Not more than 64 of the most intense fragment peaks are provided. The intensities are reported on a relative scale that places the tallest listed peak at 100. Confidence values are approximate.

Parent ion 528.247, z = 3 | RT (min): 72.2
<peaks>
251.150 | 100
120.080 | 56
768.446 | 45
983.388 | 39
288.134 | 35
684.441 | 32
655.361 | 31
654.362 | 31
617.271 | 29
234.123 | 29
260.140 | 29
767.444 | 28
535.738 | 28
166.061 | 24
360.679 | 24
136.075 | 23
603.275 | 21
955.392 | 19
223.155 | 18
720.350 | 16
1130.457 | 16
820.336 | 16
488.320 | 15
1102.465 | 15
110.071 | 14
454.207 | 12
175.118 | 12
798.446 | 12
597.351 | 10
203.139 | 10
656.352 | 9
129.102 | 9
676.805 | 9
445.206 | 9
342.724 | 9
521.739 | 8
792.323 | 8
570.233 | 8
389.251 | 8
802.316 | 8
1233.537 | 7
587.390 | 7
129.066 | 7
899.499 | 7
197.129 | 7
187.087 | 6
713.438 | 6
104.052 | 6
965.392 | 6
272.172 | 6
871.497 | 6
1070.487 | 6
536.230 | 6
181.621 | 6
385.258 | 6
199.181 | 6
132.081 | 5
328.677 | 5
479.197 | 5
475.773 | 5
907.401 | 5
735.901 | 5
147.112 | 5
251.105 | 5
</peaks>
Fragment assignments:
| m/z | ion |
|---|---|
| 203.14 | y2 +IA |
| 251.15 | b2 +LH |
| 907.40 | b8 |
| 454.21 | b8 2+ |
| 535.74 | b9 2+ +Y |
| 1233.54 | b10 +Y |
| 617.27 | b10 2+ |
| 445.21 | b8-H2O 2+ |
| 223.16 | a2 |
| 570.23 | internal-PGYDH |
| 110.07 | immonium H |
| 120.08 | immonium F |
| 136.08 | immonium Y |
Putative peptide: LHPGYDHSYYFIA - likely
Neutral mass: 1581.719 Da

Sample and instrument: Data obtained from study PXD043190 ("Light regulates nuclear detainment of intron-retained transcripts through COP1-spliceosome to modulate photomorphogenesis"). The origin of the sample is Arabidopsis thaliana. Sample conditions: genotype: DCS2 overexpression (YFP tag); treatment: immunoprecipitation bait DCS2 (YFP tag). Enzymatic digestion was performed using trypsin. Note that the data were acquired on Orbitrap Fusion with HCD fragmentation.